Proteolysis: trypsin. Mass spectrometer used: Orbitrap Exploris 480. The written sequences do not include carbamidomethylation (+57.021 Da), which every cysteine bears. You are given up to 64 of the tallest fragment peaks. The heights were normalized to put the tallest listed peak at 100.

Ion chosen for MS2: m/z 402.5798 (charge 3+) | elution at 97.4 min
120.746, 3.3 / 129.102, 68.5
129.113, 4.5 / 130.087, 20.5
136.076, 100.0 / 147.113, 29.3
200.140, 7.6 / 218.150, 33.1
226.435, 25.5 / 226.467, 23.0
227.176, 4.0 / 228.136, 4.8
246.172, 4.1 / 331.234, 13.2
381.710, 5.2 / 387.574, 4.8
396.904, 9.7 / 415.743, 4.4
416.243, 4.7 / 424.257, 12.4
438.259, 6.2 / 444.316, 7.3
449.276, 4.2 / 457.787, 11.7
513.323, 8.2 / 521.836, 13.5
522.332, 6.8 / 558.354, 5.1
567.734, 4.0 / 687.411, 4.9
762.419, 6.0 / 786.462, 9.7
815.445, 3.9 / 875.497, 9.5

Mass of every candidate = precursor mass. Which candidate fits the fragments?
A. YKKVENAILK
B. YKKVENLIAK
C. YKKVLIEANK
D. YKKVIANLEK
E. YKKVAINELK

Candidate B: YKKVENLIAK.

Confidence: secure
Ions assigned: 129.102 [y1-H2O+] | 130.087 [y1-NH3+] | 136.076 [immonium Y] | 147.113 [y1+] | 200.140 [y2-H2O+] | 218.150 [y2+] | 227.176 [internal LI] | 228.136 [internal NL] | 331.234 [y3+] | 381.710 [b6++] | 396.904 [p-NH3+++] | 438.259 [b7++] | 444.316 [y4+] | 449.276 [y8-NH3++] | 457.787 [y8++] | 513.323 [y9-NH3++] | 521.836 [y9++] | 558.354 [y5+] | 687.411 [y6+] | 762.419 [b6+] | 786.462 [y7+] | 875.497 [b7+]